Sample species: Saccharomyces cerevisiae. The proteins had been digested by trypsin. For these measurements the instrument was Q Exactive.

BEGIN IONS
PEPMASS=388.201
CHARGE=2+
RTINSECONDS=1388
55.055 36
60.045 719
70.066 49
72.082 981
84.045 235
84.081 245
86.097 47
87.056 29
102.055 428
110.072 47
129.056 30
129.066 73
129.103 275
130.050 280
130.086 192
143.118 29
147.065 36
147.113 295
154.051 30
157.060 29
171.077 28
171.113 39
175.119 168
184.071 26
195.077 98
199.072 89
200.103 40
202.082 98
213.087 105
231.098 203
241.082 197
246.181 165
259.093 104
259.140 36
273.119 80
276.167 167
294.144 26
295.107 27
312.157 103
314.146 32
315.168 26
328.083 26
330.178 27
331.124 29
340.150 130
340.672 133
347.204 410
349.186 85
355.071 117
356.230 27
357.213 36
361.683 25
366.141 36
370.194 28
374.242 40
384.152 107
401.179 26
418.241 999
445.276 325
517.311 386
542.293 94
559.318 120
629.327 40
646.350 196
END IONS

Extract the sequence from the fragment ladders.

With m/z 388.201 and charge 2+, the precursor has a neutral mass of 774.387 Da.

y ladder as read from the C-terminus, with water plus a proton (19.018) as the base:
y1 147.113: +128.095 = K
y2 246.181: +99.068 = V
y3 374.242: +128.061 = Q
y4 445.276: +71.034 = A
y5 559.318: +114.042 = N
y6 646.350: +87.032 = S
From the last y ion to the whole peptide (MH+): 129.04 = a mass that would fit E

b ladder, read from the N-terminal end, beginning with a proton (1.007):
b1 130.050: +129.043 = a mass that would fit E
b3 331.124: +201.074 = a gap that could be N + S

That gives [129.043 Da]SNAQVK; these steps do not settle the rest.

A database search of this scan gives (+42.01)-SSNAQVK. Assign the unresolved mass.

The gap of 129.043 is (+42.01)-S, calculated 129.043.
The whole peptide comes to 774.387 Da, against 774.387 measured.

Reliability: secure, 98%
Peak identities:
  147.113 y1
  246.181 y2
  374.242 y3
  445.276 y4
  559.318 y5
  646.350 y6
  130.050 b1
  331.124 b3
  129.103 y1-H2O
  130.086 y1-NH3
  356.230 y3-H2O
  357.213 y3-NH3
  542.293 y5-NH3
  629.327 y6-NH3
  315.168 y6-NH3++
  199.072 b2-H2O
  384.152 b4-H2O
  102.055 a1
  273.119 int. SNA
  314.146 int. NAQ
  401.179 int. SNAQ
  60.045 immonium S
  72.082 immonium V
  84.045 immonium Q-NH3
  84.081 immonium K-NH3
  87.056 immonium N